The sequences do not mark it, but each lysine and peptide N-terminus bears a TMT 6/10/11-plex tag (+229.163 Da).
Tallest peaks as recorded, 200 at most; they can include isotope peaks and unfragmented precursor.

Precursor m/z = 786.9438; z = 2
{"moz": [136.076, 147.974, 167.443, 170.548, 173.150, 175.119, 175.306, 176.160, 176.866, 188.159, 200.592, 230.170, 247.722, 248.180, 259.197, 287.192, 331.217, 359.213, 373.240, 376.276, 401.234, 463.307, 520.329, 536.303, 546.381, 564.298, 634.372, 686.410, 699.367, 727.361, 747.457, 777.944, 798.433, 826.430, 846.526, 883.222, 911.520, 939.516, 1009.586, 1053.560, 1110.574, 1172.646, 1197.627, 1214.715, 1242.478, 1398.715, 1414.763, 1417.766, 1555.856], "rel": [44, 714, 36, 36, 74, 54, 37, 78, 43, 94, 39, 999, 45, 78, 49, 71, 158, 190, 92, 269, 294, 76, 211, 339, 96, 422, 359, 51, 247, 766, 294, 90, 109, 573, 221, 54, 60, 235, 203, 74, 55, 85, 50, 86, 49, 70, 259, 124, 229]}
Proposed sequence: GNYYVINGSK (prob. 99%)
Chemical formula: C66[13C]8H115N15[15N]2O20
Error: +1.1 ppm
Explained intensity: 69%
Cleavages seen: 9 of 9
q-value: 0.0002
Protein match: Short/branched chain specific acyl-CoA dehydrogenase, mitochondrial (ACADSB, A0A8I3S4L4)
Location: 278-287
Taxon: Canis lupus
Stretches of unproven order: none
Marked peaks: Y immonium (136.076); intact tag (230.170); a1 (259.197); b1 (287.192); a2 (373.240); y1 (376.276); b2 (401.234); y2 (463.307); y3 (520.329); a3 (536.303); b3 (564.298); y4 (634.372); a4 (699.367); b4 (727.361); y5 (747.457); precursor-H2O++ (777.944); a5 (798.433); b5 (826.430); y6 (846.526); a6 (911.520); b6 (939.516); y7 (1009.586); b7 (1053.560); b8 (1110.574); y8 (1172.646)

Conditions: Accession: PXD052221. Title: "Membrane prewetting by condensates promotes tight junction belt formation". Sample species: Canis lupus familiaris. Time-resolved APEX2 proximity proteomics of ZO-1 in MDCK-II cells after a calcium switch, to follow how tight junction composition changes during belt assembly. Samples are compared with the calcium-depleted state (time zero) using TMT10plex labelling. Conditions of this sample: strain: MDCK-II. The proteins underwent trypsin digestion. The instrument used was Orbitrap Fusion Lumos.